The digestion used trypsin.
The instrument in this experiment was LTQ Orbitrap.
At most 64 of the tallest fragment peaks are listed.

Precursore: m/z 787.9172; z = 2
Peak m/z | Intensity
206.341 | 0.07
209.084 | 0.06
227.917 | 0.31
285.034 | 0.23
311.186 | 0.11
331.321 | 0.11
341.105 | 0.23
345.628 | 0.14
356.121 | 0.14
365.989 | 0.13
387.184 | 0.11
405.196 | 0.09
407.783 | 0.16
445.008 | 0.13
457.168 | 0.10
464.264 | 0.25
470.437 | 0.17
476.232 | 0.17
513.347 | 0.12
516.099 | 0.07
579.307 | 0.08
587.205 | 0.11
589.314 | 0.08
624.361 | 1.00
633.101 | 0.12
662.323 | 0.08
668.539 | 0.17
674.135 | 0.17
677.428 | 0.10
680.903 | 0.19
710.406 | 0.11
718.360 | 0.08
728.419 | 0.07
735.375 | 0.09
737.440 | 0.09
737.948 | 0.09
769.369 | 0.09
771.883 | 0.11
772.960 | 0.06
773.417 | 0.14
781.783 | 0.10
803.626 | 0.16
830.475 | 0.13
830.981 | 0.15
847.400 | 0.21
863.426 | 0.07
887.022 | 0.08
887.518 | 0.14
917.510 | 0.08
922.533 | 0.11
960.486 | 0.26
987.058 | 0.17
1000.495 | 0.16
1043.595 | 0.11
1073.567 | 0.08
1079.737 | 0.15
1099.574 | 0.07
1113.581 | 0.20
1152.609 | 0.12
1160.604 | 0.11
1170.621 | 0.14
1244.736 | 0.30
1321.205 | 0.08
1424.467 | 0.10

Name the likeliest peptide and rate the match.
#1 ELTASLLEQ(+0.98)LAEEK [0.90]

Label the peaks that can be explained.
[(405.196, "y3"), (476.232, "y4"), (589.314, "y5"), (718.360, "y6"), (847.400, "y7"), (960.486, "y8"), (1073.567, "y9"), (1160.604, "y10"), (728.419, "b7"), (1099.574, "b10"), (1170.621, "b11"), (387.184, "y3-H2O"), (710.406, "b7-H2O"), (1152.609, "b11-H2O")]